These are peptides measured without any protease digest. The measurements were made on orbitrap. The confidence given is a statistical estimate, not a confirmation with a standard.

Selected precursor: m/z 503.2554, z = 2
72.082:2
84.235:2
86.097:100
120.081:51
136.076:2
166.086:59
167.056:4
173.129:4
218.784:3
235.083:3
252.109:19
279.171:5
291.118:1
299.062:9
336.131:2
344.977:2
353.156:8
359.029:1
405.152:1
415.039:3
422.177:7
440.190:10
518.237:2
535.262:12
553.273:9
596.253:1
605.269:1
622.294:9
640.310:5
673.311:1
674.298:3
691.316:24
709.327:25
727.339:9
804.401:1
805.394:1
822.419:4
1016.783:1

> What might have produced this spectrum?
NHTSISSLF (prob. 99%)

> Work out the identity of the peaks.
  166.086 y1
  279.171 y2
  252.109 b2
  353.156 b3
  440.190 b4
  553.273 b5
  640.310 b6
  727.339 b7
  235.083 b2-17
  336.131 b3-17
  422.177 b4-18
  535.262 b5-18
  622.294 b6-18
  709.327 b7-18
  822.419 b8-18
  86.097 immonium L/I
  120.081 immonium F

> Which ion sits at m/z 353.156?
The peak at m/z 353.156 belongs to b3, i.e. the first 3 residues (NHT), charge 1+.

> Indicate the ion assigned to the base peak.
m/z 86.097 is due to immonium L/I, that is, the immonium ion of leucine or isoleucine.